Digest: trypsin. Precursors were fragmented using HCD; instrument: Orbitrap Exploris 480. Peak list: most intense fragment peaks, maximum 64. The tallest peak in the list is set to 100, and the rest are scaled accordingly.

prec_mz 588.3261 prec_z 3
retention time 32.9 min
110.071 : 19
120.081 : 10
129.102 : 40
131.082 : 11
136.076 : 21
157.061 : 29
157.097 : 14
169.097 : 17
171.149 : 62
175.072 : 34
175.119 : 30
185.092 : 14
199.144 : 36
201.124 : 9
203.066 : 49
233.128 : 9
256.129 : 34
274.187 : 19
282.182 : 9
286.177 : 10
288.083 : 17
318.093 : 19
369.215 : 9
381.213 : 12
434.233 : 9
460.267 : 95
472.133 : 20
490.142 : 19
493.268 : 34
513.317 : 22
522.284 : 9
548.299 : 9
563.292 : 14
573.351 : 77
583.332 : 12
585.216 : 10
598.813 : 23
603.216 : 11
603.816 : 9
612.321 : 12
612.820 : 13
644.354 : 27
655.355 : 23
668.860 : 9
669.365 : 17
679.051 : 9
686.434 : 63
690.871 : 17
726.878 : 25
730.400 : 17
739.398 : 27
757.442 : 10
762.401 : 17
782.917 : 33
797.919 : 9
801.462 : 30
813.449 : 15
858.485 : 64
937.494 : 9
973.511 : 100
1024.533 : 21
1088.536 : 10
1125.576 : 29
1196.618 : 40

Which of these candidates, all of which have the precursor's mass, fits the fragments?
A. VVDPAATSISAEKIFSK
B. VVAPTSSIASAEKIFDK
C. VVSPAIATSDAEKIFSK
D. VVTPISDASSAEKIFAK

Answer: C
The counts of b and y ions that match are 3 for A, 4 for B, 13 for C and 2 for D.

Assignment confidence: secure, 99%
Marked peaks: 171.149 a2, 1196.618 y11, 129.102 y1-18, 199.144 b2, 256.129 SPA internal, 493.268 y14^3, 782.917 y15^2, 1125.576 y10, 739.398 y14^2, 655.355 y12^2, 598.813 y11^2, 1024.533 y9, 730.400 y14-18^2, 690.871 y13^2, 563.292 y10^2, 381.213 y3, 286.177 b3, 120.081 imm F, 369.215 SPAI internal, 282.182 PAI internal, 937.494 y8